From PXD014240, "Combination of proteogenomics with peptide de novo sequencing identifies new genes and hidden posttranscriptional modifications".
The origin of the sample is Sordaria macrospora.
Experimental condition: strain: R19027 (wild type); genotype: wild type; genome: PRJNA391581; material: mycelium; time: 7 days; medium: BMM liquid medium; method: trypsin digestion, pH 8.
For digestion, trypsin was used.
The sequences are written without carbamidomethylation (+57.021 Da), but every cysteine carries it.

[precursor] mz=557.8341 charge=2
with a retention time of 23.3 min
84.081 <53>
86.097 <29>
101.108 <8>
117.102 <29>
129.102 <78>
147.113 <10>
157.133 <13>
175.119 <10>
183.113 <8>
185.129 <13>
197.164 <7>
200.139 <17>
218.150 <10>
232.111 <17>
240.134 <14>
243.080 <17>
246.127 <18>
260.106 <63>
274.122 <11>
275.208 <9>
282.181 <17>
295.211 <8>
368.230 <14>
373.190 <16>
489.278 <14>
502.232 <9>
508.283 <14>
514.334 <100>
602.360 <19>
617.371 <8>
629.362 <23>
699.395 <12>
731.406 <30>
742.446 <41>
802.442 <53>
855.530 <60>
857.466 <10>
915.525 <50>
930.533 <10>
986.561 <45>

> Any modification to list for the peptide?
No, nothing to report.

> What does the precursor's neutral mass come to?
By the relation M = (m/z − 1.00728) × 2, M is 1113.654 Da.

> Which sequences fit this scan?
KALAEISNLR - 99%

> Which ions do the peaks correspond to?
84.08 (imm K-NH3), 86.10 (imm L/I), 101.11 (a1), 175.12 (y1), 183.11 (b2-NH3), 200.14 (b2), 295.21 (b3-H2O), 489.28 (y4), 602.36 (y5), 731.41 (y6), 802.44 (y7), 915.53 (y8), 986.56 (y9)

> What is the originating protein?
Nuclear segregation protein (SMACR_01685, A0A8S9A1Y0), residues 148 to 157.